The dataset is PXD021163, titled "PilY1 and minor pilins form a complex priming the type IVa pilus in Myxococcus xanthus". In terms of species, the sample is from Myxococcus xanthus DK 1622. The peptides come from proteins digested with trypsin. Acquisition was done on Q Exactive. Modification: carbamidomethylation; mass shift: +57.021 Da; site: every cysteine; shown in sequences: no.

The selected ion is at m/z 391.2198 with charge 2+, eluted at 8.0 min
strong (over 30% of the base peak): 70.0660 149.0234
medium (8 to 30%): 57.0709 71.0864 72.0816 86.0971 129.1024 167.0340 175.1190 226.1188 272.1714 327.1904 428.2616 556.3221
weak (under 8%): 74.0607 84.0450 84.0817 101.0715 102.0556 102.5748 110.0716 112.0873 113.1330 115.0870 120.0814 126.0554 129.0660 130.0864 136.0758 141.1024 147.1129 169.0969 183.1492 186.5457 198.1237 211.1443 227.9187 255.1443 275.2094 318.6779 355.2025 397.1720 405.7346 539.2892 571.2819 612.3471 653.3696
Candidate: GAPQGVPR (prob. 0.99)
Modifications: none | Chemical formula: C33H56N12O10 | Calculated monoisotopic mass: 780.4242 Da | Precursor error: +1.0 ppm | Bond coverage: 5 of 7 | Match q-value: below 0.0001 | Source protein: Ser/Thr protein phosphatase family protein (MXAN_0414, Q1DF88) | Location: 283-290 | Measured neutral mass: 780.425 Da
Labelled peaks: y1 at 175.12, y2 at 272.17, y4 at 428.26, y5 at 556.32, y6 at 653.37, y6++ at 327.19, b2 at 129.07, b3 at 226.12, y2-NH3 at 255.14, y5-NH3 at 539.29, y6-NH3++ at 318.68, a2 at 101.07, a3 at 198.12, internal AP-CO at 141.10, internal AP at 169.10, immonium P at 70.07, immonium V at 72.08, immonium Q-NH3 at 84.05, immonium R-NH3 at 112.09